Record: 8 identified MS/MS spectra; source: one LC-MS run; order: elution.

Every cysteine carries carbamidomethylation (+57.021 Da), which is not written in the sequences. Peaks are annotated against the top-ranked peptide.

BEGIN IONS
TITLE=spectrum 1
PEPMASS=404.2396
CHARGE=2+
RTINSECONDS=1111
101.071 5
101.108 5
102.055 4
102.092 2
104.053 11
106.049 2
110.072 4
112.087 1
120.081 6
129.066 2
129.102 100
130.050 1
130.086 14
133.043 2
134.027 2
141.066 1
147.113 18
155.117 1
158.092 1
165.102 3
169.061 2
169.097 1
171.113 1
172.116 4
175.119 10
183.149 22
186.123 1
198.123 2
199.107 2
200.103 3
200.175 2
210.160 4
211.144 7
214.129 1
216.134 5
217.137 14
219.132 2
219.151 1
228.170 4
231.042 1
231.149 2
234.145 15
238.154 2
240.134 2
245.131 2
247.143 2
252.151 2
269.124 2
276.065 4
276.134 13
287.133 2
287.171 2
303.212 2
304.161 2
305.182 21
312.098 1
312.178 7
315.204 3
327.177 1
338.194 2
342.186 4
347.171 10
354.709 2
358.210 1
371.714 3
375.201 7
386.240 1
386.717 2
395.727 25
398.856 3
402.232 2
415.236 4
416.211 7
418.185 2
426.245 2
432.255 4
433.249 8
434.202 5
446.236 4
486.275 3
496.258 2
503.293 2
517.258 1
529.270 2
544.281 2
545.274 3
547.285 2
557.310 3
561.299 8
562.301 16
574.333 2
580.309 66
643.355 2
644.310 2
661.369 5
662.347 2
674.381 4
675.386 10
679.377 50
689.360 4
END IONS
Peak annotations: 147.11 y(1)+ +K, 234.15 y(2)+ +S, 305.18 y(3)+ +A, 580.31 y(5)+ +FQ, 679.38 y(6)+ +V, 228.17 b(2)+ +KV, 503.29 b(4)+ +FQ, 252.15 b(4)++, 574.33 b(5)+ +A, 661.37 b(6)+ +S, 129.10 y(1)-H2O+, 130.09 y(1)-NH3+, 216.13 y(2)-H2O+, 287.17 y(3)-H2O+, 415.24 y(4)-H2O+, 416.21 y(4)-NH3+, 562.30 y(5)-H2O+, 662.35 y(6)-NH3+, 210.16 b(2)-H2O+, 211.14 b(2)-NH3+, 358.21 b(3)-NH3+, 486.28 b(4)-NH3+, 557.31 b(5)-NH3+, 643.36 b(6)-H2O+, 101.11 a(1)+, 200.18 a(2)+, 395.73 prec-NH3++, 200.10 int QA, 219.15 int VF-CO, 247.14 int VF, 269.12 int QAS-H2O, 276.13 int FQ, 287.13 int QAS, 347.17 int FQA, 375.20 int VFQ, 434.20 int FQAS, 446.24 int VFQA, 101.07 immonium Q, 120.08 immonium F
Best hit: KVFQASK [near certain]
Molecular formula: C37H62N10O10
Calculated monoisotopic mass: 806.4650 Da
Bonds covered: 5 of 6
Probably co-isolated: GRQPGAEDSPAK, 3+, precursor 404.87. Ions: 214.13 b(2)+, 315.20 y(3)+, 342.19 b(3)+, 402.23 y(4)+, 517.26 y(5)+

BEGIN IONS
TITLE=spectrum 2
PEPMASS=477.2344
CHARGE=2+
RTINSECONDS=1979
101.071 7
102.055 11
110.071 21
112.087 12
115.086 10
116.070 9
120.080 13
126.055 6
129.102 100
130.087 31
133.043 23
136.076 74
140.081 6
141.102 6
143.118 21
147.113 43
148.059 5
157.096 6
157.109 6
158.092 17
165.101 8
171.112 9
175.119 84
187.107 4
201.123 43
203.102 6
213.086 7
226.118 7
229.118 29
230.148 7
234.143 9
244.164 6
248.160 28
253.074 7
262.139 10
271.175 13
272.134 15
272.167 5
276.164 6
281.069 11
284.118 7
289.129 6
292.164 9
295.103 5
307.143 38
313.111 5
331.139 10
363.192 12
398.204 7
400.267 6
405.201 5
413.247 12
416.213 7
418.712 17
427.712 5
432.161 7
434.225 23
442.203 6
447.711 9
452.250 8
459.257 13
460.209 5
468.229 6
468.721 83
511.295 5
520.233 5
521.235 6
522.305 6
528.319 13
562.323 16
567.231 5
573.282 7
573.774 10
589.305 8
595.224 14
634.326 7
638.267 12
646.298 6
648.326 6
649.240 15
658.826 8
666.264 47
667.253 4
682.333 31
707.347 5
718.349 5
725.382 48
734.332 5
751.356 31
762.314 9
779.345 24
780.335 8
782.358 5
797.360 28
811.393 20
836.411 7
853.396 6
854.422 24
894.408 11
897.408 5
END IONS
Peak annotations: 175.12 y(1)+ +R, 522.31 y(4)+ +YAI, 682.33 y(5)+ +C, 797.36 y(6)+ +D, 272.13 b(2)+ +RD, 432.16 b(3)+ +C, 595.22 b(4)+ +Y, 666.26 b(5)+ +A, 779.35 b(6)+ +I, 157.11 y(1)-H2O+, 158.09 y(1)-NH3+, 271.18 y(2)-NH3+, 780.34 y(6)-NH3+, 649.24 b(5)-NH3+, 762.31 b(6)-NH3+, 567.23 a(4)+, 638.27 a(5)+, 751.36 a(6)+, 468.23 prec-H2O++, 468.72 prec-NH3++, 112.09 immonium R-NH3, 133.04 immonium C(cam), 136.08 immonium Y
Best hit: RDCYAIR [near certain]
Molecular formula: C39H64N14O12S
Calculated monoisotopic mass: 952.4549 Da
Bonds covered: 6 of 6

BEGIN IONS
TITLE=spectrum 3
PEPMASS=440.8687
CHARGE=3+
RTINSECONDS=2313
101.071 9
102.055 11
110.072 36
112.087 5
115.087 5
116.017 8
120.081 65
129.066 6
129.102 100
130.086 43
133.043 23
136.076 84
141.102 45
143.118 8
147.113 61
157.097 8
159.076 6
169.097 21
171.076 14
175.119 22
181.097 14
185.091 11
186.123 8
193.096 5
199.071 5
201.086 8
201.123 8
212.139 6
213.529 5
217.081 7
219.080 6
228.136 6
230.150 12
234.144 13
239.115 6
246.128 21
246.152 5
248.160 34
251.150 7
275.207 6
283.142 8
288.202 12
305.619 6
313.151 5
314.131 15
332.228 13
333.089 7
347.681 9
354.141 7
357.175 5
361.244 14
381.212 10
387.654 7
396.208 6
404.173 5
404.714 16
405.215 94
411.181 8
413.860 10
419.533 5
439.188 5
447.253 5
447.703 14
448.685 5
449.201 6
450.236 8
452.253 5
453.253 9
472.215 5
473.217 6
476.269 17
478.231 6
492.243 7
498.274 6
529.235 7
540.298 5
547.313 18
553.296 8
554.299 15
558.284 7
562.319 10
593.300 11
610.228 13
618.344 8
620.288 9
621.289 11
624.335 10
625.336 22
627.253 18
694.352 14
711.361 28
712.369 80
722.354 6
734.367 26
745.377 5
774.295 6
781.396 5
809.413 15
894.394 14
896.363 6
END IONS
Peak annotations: 147.11 y(1)+ +K, 248.16 y(2)+ +T, 361.24 y(3)+ +I, 476.27 y(4)+ +D, 547.31 y(5)+ +A, 694.35 y(6)+ +M(+15.99), 347.68 y(6)++, 411.18 b(3)+ +CLH, 627.25 b(5)+ +TD, 314.13 b(5)++, 774.30 b(6)+ +M(+15.99), 387.65 b(6)++, 129.10 y(1)-H2O+, 130.09 y(1)-NH3+, 230.15 y(2)-H2O+, 745.38 y(7)-CH4SO+, 896.36 b(8)-CH4SO+, 133.04 a(1)+, 246.13 a(2)+, 354.14 int HTD, 110.07 immonium H
Best hit: CLHTDM(+15.99)ADITK [near certain]
Molecular formula: C53H89N15O20S2
Calculated monoisotopic mass: 1319.5850 Da
Bonds covered: 7 of 10

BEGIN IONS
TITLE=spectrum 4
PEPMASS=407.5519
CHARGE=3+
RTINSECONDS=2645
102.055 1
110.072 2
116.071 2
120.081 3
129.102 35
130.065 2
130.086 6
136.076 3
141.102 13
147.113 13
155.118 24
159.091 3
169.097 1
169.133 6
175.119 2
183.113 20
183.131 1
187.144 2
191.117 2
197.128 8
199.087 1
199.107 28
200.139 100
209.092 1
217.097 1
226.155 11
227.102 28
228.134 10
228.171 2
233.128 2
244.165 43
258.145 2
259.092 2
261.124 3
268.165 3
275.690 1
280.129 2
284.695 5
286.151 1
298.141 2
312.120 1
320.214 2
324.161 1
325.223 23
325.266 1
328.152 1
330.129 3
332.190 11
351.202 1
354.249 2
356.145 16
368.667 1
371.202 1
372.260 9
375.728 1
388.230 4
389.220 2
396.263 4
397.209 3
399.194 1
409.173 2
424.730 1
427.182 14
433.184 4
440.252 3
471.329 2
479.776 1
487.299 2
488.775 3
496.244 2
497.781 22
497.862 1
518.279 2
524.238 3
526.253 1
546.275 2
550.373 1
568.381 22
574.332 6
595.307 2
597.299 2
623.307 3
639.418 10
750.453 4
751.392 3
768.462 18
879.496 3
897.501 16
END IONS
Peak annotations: 175.12 y(1)+ +R, 388.23 y(3)+ +NV, 487.30 y(4)+ +V, 574.33 y(5)+ +S, 286.15 b(2)+ +RE, 433.18 b(3)+ +M(+15.99), 217.10 b(3)++, 546.28 b(4)+ +L, 324.16 b(5)++ +T, 371.20 y(3)-NH3+, 518.28 a(4)+, 102.06 immonium E
Best hit: REM(+15.99)LTSVNVR [very likely]
Molecular formula: C49H89N17O17S
Calculated monoisotopic mass: 1219.6343 Da
Bonds covered: 7 of 9
Probably co-isolated: NIPEEAPVKPK, 3+, precursor 407.90. Ions: 147.11 y(1)+, 228.13 b(2)+, 244.17 y(2)+, 372.26 y(3)+, 471.33 y(4)+, 568.38 y(5)+, 639.42 y(6)+, 768.46 y(7)+, 897.50 y(8)+

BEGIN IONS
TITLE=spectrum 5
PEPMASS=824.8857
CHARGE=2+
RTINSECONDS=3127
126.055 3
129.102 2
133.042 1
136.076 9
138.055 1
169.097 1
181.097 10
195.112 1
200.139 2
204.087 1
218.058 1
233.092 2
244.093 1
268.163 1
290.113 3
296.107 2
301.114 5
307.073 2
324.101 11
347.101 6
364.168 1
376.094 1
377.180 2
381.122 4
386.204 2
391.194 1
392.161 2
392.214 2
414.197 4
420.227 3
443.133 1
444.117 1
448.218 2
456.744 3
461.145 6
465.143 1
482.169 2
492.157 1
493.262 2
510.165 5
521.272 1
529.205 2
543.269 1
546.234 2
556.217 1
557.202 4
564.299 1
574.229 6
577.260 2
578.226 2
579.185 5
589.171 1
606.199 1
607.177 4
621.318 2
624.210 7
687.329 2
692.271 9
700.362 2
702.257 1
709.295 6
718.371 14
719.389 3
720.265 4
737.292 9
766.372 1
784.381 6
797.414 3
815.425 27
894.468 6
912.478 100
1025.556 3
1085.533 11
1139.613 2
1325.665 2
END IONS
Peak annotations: 392.21 y(4)+, 493.26 y(5)+ +T, 564.30 y(6)+ +A, 621.32 y(7)+ +G, 718.37 y(8)+ +P, 815.43 y(9)+ +P, 912.48 y(10)+ +P, 456.74 y(10)++, 1025.56 y(11)+ +I, 1139.61 y(12)+ +N, 1325.67 y(14)+ +GE, 324.10 b(2)+ +YC, 381.12 b(3)+ +G, 510.17 b(4)+ +E, 624.21 b(5)+ +N, 737.29 b(6)+ +I, 129.10 y(1)-H2O+, 700.36 y(8)-H2O+, 797.41 y(9)-H2O+, 894.47 y(10)-H2O+, 492.16 b(4)-H2O+, 606.20 b(5)-H2O+, 607.18 b(5)-NH3+, 720.27 b(6)-NH3+, 296.11 a(2)+, 482.17 a(4)+, 709.30 a(6)+, 195.11 int PP, 218.06 int CG, 244.09 int EN, 301.11 int GEN, 347.10 int CGE, 414.20 int GENI, 420.23 int PPPGA, 461.15 int CGEN, 521.27 int PPPGAT, 133.04 immonium C(cam), 136.08 immonium Y
Best hit: YCGENIPPPGATTGSK [near certain]
Molecular formula: C70H109N19O25S
Calculated monoisotopic mass: 1647.7563 Da
Bonds covered: 11 of 15

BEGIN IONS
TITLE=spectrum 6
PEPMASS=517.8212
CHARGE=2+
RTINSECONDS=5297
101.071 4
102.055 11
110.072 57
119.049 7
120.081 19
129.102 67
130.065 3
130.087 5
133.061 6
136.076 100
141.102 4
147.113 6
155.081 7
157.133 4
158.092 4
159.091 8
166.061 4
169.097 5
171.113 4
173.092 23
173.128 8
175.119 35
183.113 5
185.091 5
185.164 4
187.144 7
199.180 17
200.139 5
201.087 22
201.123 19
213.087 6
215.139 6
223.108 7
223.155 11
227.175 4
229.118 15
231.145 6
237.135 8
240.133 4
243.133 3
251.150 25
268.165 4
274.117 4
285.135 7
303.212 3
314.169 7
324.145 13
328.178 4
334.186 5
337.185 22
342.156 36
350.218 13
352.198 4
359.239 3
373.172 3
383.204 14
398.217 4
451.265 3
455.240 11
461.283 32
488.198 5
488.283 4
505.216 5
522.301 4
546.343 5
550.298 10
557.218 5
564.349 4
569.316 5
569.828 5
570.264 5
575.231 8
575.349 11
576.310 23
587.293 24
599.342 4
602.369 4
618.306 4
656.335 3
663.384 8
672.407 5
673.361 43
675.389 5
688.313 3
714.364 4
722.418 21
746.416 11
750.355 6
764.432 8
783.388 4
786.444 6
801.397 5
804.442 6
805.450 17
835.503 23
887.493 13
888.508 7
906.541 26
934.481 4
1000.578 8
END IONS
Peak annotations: 175.12 y(1)+ +R, 575.35 y(5)+, 722.42 y(6)+ +F, 835.50 y(7)+ +L, 906.54 y(8)+ +A, 200.14 b(2)+ +KA, 158.09 y(1)-NH3+, 183.11 b(2)-NH3+, 120.08 immonium F
Best hit: KALFSSLLR [very likely]
Molecular formula: C48H83N13O12
Calculated monoisotopic mass: 1033.6284 Da
Bonds covered: 5 of 8

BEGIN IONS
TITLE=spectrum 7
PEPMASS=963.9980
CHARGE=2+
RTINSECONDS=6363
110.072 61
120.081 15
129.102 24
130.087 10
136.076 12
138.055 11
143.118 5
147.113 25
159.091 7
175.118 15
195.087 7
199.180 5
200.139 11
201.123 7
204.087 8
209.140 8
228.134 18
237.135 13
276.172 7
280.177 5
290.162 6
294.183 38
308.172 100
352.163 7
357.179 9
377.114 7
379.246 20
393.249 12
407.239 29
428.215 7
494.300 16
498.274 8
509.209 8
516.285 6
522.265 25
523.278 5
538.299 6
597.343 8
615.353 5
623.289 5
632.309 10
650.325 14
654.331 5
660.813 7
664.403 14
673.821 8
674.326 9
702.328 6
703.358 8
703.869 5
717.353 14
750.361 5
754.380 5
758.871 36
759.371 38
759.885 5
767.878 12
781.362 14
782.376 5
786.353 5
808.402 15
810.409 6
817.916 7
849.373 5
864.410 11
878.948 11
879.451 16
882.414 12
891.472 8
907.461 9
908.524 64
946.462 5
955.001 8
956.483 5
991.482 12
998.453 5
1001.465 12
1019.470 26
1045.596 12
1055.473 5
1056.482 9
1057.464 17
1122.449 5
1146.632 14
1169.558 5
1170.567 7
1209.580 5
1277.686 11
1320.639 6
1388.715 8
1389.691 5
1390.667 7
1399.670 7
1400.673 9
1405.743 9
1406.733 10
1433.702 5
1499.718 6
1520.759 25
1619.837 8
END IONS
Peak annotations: 147.11 y(1)+ +K, 294.18 y(2)+ +F, 393.25 y(3)+ +V, 494.30 y(4)+ +T, 664.40 y(6)+ +GL, 908.52 y(8)+ +PF, 1045.60 y(9)+ +H, 1146.63 y(10)+ +T, 1277.69 y(11)+ +M, 1405.74 y(12)+ +Q, 703.36 y(12)++, 1520.76 y(13)+ +D, 1619.84 y(14)+ +V, 810.41 y(14)++, 878.95 y(15)++ +H, 907.46 y(16)++ +G, 308.17 b(3)+ +LGH, 407.24 b(4)+ +V, 522.27 b(5)+ +D, 650.33 b(6)+ +Q, 781.36 b(7)+ +M, 882.41 b(8)+ +T, 1019.47 b(9)+ +H, 632.31 b(11)++ +PF, 1320.64 b(12)+ +G, 660.81 b(12)++, 1433.70 b(13)+ +L, 717.35 b(13)++, 767.88 b(14)++ +T, 129.10 y(1)-H2O+, 130.09 y(1)-NH3+, 276.17 y(2)-H2O+, 1388.72 y(12)-NH3+, 290.16 b(3)-H2O+, 864.41 b(8)-H2O+, 1001.47 b(9)-H2O+, 623.29 b(11)-H2O++, 758.87 b(14)-H2O++, 759.37 b(14)-NH3++, 808.40 b(15)-H2O++, 143.12 a(2)+, 280.18 a(3)+, 379.25 a(4)+, 991.48 a(9)+, 955.00 prec-H2O++, 195.09 int GH, 201.12 int TV, 209.14 int HV-CO, 237.14 int HV, 352.16 int HVD, 516.29 int PFGLT, 615.35 int PFGLTV, 110.07 immonium H, 120.08 immonium F, 879.45 y(15)++ isotope
Best hit: LGHVDQMTHPFGLTVFK [near certain]
Molecular formula: C89H135N23O23S
Calculated monoisotopic mass: 1925.9822 Da
Bonds covered: 15 of 16

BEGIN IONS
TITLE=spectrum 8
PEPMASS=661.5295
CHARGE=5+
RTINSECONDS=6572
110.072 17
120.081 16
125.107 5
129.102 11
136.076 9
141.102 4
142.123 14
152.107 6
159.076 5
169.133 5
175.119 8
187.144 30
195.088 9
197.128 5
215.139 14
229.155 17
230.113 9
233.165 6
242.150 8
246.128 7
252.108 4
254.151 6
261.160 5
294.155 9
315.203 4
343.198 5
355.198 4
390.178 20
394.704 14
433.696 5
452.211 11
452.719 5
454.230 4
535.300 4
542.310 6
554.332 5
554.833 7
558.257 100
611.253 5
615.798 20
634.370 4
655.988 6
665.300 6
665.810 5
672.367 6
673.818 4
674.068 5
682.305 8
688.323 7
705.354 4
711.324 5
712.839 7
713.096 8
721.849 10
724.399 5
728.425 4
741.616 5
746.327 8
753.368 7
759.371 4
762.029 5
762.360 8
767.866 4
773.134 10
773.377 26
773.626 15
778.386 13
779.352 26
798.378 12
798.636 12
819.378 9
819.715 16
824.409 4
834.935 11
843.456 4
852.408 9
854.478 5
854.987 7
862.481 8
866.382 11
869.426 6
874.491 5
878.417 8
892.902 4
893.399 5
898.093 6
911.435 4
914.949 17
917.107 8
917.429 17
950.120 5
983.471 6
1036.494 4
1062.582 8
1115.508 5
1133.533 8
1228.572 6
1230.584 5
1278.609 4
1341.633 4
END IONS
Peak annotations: 175.12 y(1)+ +R, 394.70 y(6)++, 452.21 y(7)++ +D, 1115.51 y(9)+ +PD, 558.26 y(9)++, 665.30 y(11)++ +VD, 721.85 y(12)++ +L, 778.39 y(13)++ +L, 834.94 y(14)++ +I, 914.95 y(15)++ +C, 983.47 y(16)++ +H, 655.99 y(16)+++, 762.03 y(19)+++ +GNF, 1228.57 y(21)++ +GD, 819.38 y(21)+++, 852.41 y(22)+++ +V, 898.09 y(23)+++ +H, 917.11 y(24)+++ +G, 950.12 y(25)+++ +V, 215.14 b(2)+ +LT, 343.20 b(4)+ +GA, 712.84 y(12)-H2O++, 1133.53 y(19)-H2O++, 197.13 b(2)-H2O+, 254.15 b(3)-H2O+, 187.14 a(2)+, 315.20 a(4)+, 230.11 int TGA, 242.15 int GAI, 294.16 int VGH, 110.07 immonium H, 120.08 immonium F, 762.36 y(19)+++ isotope, 819.72 y(21)+++ isotope
Best hit: LTGAIVGHVGDGNFHCILLVDPDDAEEQRR [near certain]
Molecular formula: C141H223N43O47S
Calculated monoisotopic mass: 3302.6102 Da
Bonds covered: 18 of 29

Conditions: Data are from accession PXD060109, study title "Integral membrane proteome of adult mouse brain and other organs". Organism: Mus musculus. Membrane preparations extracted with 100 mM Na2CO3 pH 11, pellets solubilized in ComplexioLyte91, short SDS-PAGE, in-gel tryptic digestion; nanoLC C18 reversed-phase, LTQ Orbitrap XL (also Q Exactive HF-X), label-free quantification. Experimental condition: genotype: wild type; material: kidney; extract: integral membrane fraction (carbonate-extracted); time: adult. Digestion protease: trypsin.